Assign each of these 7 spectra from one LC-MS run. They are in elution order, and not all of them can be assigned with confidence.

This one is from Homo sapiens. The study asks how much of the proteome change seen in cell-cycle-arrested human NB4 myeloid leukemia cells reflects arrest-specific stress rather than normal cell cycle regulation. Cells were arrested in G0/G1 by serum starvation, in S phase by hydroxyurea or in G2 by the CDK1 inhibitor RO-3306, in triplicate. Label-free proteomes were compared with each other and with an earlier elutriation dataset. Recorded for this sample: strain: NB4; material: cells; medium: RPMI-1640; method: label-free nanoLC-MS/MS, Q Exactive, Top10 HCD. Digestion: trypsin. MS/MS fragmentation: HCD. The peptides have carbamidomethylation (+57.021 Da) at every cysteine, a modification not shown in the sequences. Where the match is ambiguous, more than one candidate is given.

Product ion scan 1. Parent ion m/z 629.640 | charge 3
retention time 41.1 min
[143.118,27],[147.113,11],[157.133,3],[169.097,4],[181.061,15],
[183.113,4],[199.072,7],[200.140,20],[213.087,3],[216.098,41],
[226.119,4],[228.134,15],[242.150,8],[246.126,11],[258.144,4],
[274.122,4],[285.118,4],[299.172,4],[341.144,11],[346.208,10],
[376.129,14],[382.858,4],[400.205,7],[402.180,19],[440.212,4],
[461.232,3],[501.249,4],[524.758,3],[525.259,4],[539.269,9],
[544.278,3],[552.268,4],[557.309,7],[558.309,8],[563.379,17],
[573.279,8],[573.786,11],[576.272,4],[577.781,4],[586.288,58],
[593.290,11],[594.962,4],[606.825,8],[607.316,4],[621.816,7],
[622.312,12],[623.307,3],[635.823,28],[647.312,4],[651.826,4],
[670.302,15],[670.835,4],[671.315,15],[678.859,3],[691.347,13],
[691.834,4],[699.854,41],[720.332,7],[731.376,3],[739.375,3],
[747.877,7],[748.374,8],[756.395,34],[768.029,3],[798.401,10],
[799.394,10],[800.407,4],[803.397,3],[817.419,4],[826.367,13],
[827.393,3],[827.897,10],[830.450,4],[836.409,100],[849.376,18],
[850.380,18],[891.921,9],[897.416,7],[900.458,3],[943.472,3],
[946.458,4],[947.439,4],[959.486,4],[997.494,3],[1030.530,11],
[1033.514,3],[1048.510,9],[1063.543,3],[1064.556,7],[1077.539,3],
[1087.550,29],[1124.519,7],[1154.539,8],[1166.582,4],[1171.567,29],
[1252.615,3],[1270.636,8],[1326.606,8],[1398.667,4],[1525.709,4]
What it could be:
  SQCLQVPEREAQDAQK - 99%
Bond coverage: 8 of 15
Fragment assignments:
147.11: y1 +K
346.21: y3 +AQ
461.23: y4 +D
1171.57: y10
586.29: y10²⁺
1270.64: y11 +V
635.82: y11²⁺
699.85: y12²⁺ +Q
756.40: y13²⁺ +L
836.41: y14²⁺ +C
216.10: b2 +SQ
376.13: b3 +C
258.14: y2-NH3
1154.54: y10-NH3
577.78: y10-NH3²⁺
747.88: y13-NH3²⁺
827.90: y14-NH3²⁺
891.92: y15-NH3²⁺
199.07: b2-NH3
200.14: internal QV-CO
228.13: internal QV
242.15: internal LQ
246.13: internal CL-CO
274.12: internal CL
402.18: internal QCL
501.25: internal CLQV
748.37: y13-NH3²⁺ M+1

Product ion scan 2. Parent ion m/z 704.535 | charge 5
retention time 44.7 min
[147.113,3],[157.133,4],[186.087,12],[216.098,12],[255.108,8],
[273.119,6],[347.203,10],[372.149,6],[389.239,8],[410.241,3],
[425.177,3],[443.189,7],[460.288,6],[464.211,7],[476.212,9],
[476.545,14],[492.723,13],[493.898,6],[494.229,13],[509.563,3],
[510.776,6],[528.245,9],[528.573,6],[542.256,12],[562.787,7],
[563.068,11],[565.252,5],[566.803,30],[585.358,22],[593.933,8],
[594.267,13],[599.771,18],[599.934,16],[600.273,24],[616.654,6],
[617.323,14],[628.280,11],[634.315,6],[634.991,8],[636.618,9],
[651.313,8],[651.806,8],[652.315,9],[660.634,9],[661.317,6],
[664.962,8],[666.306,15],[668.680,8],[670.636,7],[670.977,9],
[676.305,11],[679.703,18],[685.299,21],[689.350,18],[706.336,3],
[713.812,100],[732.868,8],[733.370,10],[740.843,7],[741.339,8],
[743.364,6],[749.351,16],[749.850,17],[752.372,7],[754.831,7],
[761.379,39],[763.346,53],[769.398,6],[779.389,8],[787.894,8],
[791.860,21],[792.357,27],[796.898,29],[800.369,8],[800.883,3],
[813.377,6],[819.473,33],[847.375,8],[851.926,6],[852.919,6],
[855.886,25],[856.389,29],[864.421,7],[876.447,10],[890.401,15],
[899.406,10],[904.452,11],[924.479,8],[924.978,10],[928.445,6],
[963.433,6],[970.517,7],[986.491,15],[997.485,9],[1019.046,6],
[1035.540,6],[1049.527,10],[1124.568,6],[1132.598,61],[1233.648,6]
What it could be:
  NRGSGFGHNGVDGNGVGQSQAGSGSTPSEPHPVLEK isolated at M+1 - 90%
Bond coverage: 24 of 35
Fragment assignments:
147.11: y1 +K
389.24: y3 +LE
585.36: y5 +PV
819.47: y7 +PH
410.24: y7²⁺
1035.54: y9 +SE
1132.60: y10 +P
566.80: y10²⁺
1233.65: y11 +T
617.32: y11²⁺
689.35: y13²⁺ +GS
732.87: y14²⁺ +S
761.38: y15²⁺ +G
796.90: y16²⁺ +A
904.45: y18²⁺ +SQ
864.42: y27³⁺
676.31: b7
813.38: b8 +H
464.21: b9²⁺ +N
492.72: b10²⁺ +G
542.26: b11²⁺ +V
599.77: b12²⁺ +D
628.28: b13²⁺ +G
685.30: b14²⁺ +N
713.81: b15²⁺ +G
476.21: b15³⁺
763.35: b16²⁺ +V
791.86: b17²⁺ +G
528.25: b17³⁺
855.89: b18²⁺ +Q
899.41: b19²⁺ +S
599.93: b19³⁺
963.43: b20²⁺ +Q
666.31: b21³⁺ +A
752.37: y15-H2O²⁺
787.89: y16-H2O²⁺
851.93: y17-H2O²⁺
754.83: b16-NH3²⁺
847.38: b18-NH3²⁺
890.40: b19-H2O²⁺
186.09: internal GQ
216.10: internal QS
255.11: internal GQS-H2O
273.12: internal GQS
476.55: b15³⁺ M+1
600.27: b19³⁺ M+1
733.37: y14²⁺ M+1
792.36: b17²⁺ M+1
856.39: b18²⁺ M+1

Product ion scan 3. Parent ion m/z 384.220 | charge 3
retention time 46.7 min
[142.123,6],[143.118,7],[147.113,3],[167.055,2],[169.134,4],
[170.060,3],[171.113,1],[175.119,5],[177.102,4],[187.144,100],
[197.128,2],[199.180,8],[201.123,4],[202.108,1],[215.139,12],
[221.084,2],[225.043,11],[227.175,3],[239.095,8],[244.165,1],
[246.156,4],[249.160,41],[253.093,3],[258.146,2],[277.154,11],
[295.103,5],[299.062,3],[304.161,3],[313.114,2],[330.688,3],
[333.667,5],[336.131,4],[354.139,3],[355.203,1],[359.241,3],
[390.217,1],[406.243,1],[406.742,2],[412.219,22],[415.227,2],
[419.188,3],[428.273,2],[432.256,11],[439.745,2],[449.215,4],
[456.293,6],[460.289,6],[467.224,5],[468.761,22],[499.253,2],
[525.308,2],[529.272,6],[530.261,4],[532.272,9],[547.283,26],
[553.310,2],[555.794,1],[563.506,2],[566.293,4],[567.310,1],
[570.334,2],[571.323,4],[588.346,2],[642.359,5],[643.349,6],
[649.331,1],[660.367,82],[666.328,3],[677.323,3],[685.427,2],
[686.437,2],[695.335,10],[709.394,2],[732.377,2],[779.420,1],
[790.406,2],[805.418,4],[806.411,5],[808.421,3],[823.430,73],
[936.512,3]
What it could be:
  TIIYLDREK - 99%
Bond coverage: 7 of 8
Fragment assignments:
147.11: y1 +K
432.26: y3 +RE
547.28: y4 +D
660.37: y5 +L
330.69: y5²⁺
823.43: y6 +Y
412.22: y6²⁺
936.51: y7 +I
468.76: y7²⁺
525.31: y8²⁺ +I
215.14: b2 +TI
258.15: y2-H2O
415.23: y3-NH3
529.27: y4-H2O
530.26: y4-NH3
642.36: y5-H2O
805.42: y6-H2O
806.41: y6-NH3
197.13: b2-H2O
187.14: a2
199.18: internal II-CO
227.18: internal II
249.16: internal IY-CO
277.15: internal IY

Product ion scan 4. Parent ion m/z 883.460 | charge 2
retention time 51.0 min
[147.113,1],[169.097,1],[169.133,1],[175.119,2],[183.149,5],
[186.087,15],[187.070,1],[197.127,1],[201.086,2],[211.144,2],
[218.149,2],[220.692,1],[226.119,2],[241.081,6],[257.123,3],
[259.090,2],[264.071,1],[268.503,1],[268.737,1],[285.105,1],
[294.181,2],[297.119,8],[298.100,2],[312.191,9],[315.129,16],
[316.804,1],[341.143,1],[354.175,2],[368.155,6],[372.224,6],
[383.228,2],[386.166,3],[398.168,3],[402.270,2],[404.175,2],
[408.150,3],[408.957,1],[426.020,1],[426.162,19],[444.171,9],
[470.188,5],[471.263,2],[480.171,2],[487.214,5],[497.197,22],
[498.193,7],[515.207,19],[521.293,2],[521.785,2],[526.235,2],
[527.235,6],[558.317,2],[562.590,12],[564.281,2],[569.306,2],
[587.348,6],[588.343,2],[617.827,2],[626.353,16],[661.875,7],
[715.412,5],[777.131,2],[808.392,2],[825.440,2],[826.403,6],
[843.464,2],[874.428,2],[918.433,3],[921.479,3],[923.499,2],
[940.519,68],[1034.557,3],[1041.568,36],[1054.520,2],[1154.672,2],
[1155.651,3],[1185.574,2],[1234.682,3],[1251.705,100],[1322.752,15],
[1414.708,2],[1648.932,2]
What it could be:
  EQGQ(deam)APITPQQGQALAK - 75%
  EQ(deam)GQAPITPQQGQALAK - 25%
Positional isomers that this scan does not fully resolve.
Fragment assignments (best match):
147.11: y1 +K
218.15: y2 +A
402.27: y4 +AL
587.35: y6 +GQ
715.41: y7 +Q
843.46: y8 +Q
940.52: y9 +P
1041.57: y10 +T
521.29: y10²⁺
1251.71: y12 +PI
626.35: y12²⁺
1322.75: y13 +A
661.88: y13²⁺
315.13: b3 +EQG
444.17: b4 +Q(deam)
515.21: b5 +A
826.40: b8 +PIT
923.50: y9-NH3
569.31: y11-NH3²⁺
1234.68: y12-NH3
241.08: b2-NH3
297.12: b3-H2O
298.10: b3-NH3
426.16: b4-H2O
497.20: b5-H2O
808.39: b8-H2O
487.21: a5
169.10: internal AP
183.15: internal PI-CO
186.09: internal QG
187.07: internal GQ(deam)
201.09: internal Q(deam)A
211.14: internal PI
226.12: internal PQ
257.12: internal QQ
294.18: internal PIT-H2O
312.19: internal PIT
354.18: internal PQQ
383.23: internal APIT
386.17: internal QGQ(deam)A

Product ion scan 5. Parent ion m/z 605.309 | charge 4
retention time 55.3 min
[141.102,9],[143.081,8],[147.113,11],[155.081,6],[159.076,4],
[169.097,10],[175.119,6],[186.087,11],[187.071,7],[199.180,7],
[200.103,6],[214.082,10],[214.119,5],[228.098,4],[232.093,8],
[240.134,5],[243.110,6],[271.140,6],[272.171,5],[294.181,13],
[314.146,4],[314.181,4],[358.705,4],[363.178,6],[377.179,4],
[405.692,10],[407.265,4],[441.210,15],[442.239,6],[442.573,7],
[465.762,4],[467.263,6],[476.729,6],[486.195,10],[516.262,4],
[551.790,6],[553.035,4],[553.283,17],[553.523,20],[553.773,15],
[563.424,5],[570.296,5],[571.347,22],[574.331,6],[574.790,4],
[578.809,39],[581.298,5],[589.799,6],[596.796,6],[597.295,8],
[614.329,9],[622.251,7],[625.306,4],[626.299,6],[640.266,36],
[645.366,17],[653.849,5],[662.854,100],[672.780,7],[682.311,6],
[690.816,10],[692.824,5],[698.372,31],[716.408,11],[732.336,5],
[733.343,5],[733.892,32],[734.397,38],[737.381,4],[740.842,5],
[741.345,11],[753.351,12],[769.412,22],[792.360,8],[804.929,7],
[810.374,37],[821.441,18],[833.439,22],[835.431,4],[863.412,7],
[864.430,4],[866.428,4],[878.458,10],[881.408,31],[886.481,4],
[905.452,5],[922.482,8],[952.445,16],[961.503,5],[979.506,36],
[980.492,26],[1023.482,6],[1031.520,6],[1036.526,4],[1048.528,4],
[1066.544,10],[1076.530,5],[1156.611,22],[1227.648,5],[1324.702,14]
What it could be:
  AGGGAGDPGLGAAAAPAPETREHLFK - 99%
Bond coverage: 17 of 25
Fragment assignments:
147.11: y1 +K
294.18: y2 +F
407.27: y3 +L
465.76: y7²⁺
1156.61: y9 +PE
578.81: y9²⁺
1227.65: y10 +A
614.33: y10²⁺
1324.70: y11 +P
662.85: y11²⁺
442.24: y11³⁺
698.37: y12²⁺ +A
733.89: y13²⁺ +A
769.41: y14²⁺ +A
804.93: y15²⁺ +A
833.44: y16²⁺ +G
186.09: b3 +AGG
243.11: b4 +G
314.15: b5 +A
486.20: b7 +GD
640.27: b9 +PG
753.35: b10 +L
810.37: b11 +G
881.41: b12 +A
952.45: b13 +A
1023.48: b14 +A
570.30: y9-NH3²⁺
653.85: y11-H2O²⁺
792.36: b11-H2O
864.43: b21-H2O²⁺
141.10: internal AP-CO
143.08: internal AA
155.08: internal PG
169.10: internal AP
200.10: internal GAA
214.12: internal AAA
240.13: internal AAP
271.14: internal GAAA
467.26: internal PGLGAA
442.57: y11³⁺ M+1
734.40: y13²⁺ M+1

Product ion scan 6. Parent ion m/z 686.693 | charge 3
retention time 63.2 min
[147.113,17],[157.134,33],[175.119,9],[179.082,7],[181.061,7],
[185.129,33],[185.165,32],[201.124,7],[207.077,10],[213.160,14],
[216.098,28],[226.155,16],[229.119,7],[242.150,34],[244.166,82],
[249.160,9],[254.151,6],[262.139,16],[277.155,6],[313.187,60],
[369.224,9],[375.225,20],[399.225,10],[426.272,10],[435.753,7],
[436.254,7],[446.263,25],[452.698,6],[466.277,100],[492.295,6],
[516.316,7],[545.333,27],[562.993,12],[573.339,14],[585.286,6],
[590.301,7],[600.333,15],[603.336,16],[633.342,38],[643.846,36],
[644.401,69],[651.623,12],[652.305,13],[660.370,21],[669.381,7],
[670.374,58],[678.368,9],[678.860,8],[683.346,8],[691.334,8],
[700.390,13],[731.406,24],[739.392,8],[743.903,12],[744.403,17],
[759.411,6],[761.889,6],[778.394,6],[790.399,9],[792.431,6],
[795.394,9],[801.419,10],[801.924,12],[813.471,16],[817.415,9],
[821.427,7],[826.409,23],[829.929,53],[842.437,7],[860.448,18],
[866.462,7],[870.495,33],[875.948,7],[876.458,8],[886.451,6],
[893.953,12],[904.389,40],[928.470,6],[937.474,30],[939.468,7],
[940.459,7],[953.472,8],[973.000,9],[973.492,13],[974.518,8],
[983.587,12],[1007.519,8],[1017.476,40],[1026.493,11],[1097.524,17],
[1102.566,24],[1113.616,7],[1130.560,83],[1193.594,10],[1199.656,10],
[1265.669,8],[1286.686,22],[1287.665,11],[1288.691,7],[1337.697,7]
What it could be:
  LASQGDSISSQ(deam)LGPIHPPPR - 99%
Bond coverage: 16 of 19
Fragment assignments:
175.12: y1 +R
369.22: y3 +PP
466.28: y4 +P
603.34: y5 +H
813.47: y7 +PI
870.50: y8 +G
435.75: y8²⁺
983.59: y9 +L
492.30: y9²⁺
1199.66: y11 +SQ(deam)
600.33: y11²⁺
1286.69: y12 +S
643.85: y12²⁺
700.39: y13²⁺ +I
743.90: y14²⁺ +S
801.42: y15²⁺ +D
829.93: y16²⁺ +G
937.47: y18²⁺ +SQ
973.00: y19²⁺ +A
185.13: b2 +LA
893.95: b18²⁺
928.47: y18-H2O²⁺
254.15: b3-H2O
157.13: a2
244.17: a3
436.25: y8²⁺ M+1
744.40: y14²⁺ M+1
801.92: y15²⁺ M+1

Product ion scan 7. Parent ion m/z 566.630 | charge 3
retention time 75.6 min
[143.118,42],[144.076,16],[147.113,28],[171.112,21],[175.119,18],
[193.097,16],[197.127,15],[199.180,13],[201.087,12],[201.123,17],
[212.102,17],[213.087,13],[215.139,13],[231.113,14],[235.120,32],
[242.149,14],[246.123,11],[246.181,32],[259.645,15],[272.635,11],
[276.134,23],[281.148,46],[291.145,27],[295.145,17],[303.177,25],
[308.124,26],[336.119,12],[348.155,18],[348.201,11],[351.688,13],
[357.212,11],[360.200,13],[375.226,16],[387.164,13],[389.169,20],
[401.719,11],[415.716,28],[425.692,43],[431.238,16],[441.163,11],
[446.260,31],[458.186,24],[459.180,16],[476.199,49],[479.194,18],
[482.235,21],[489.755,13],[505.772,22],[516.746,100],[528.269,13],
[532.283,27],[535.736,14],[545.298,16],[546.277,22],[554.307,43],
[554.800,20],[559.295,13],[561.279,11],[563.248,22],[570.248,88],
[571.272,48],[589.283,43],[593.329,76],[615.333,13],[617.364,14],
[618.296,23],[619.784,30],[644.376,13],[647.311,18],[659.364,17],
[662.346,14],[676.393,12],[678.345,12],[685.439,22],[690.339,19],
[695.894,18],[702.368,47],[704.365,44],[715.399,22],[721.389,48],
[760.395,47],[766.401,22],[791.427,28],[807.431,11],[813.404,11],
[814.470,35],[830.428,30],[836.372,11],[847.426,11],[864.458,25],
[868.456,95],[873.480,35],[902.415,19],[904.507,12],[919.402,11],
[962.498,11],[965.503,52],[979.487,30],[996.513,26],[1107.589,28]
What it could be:
  (carb)-HAHSILQFQFAEVK - 99%
Bond coverage: 11 of 13
Fragment assignments:
147.11: y1 +K
246.18: y2 +V
375.23: y3 +E
446.26: y4 +A
593.33: y5 +F
721.39: y6 +Q
868.46: y7 +F
996.51: y8 +Q
389.17: b3 +(carb)-HAH
476.20: b4 +S
589.28: b5 +I
295.15: b5²⁺
702.37: b6 +L
351.69: b6²⁺
830.43: b7 +Q
415.72: b7²⁺
357.21: y3-H2O
704.37: y6-NH3
979.49: y8-NH3
489.76: y8-H2O²⁺
458.19: b4-H2O
571.27: b5-H2O
813.40: b7-NH3
618.30: b10-NH3²⁺
348.16: internal FAE